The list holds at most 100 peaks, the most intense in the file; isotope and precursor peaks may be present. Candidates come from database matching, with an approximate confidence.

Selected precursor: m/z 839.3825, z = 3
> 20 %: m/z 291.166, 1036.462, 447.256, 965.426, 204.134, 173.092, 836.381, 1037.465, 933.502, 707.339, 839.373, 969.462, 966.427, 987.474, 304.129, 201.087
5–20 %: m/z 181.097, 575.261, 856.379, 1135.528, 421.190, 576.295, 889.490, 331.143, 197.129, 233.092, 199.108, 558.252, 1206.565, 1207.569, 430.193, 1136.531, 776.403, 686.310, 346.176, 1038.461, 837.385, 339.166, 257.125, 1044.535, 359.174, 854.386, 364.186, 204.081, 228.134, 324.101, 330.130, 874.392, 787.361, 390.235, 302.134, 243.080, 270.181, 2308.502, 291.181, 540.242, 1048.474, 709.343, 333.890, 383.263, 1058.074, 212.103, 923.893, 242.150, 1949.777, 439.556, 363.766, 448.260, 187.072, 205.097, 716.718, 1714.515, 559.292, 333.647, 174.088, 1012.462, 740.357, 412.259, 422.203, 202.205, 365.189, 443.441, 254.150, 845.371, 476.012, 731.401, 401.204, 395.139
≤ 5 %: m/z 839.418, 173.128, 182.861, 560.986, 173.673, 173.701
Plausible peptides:
1. TAEQGAQTSIYC[Carbamidomethyl]AVAEEMEGVSGK [0.99]
Monoisotopic mass: 2515.1207 Da
Matched intensity: 64%
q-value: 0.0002
Precursor neutral mass: 2515.126 Da
Fragment matches:
* 291.166 = y3
* 1036.462 = y10
* 447.256 = y5
* 965.426 = y9
* 204.134 = y2
* 173.092 = b2
* 836.381 = y8
* 1037.465 = y10+i
* 707.339 = y7
* 969.462 = b10-H2O
* 966.427 = y9+i
* 987.474 = b10
* 201.087 = internal AE
* 856.379 = b9-H2O
* 1135.528 = y11
* 576.295 = y6
* 331.143 = internal C[Carbamidomethyl]AV
* 558.252 = b6
* 1206.565 = y12
* 1207.569 = y12+i
* 430.193 = b4
* 1136.531 = y11+i
* 686.310 = b7
* 346.176 = internal SIY-H2O
* 1038.461 = y10+2i
* 837.385 = y8+i
* 257.125 = internal QGA
* 364.186 = internal SIY
* 324.101 = internal YC[Carbamidomethyl]
* 330.130 = internal AEE
* 874.392 = b9
* 787.361 = b8
* 390.235 = y4
* 302.134 = b3
* 540.242 = b6-H2O
* 242.150 = internal AVA
* 448.260 = y5+i
* 187.072 = internal EG
* 395.139 = internal YC[Carbamidomethyl]A

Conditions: The enzyme used for digestion was trypsin. MS instrument: Q Exactive.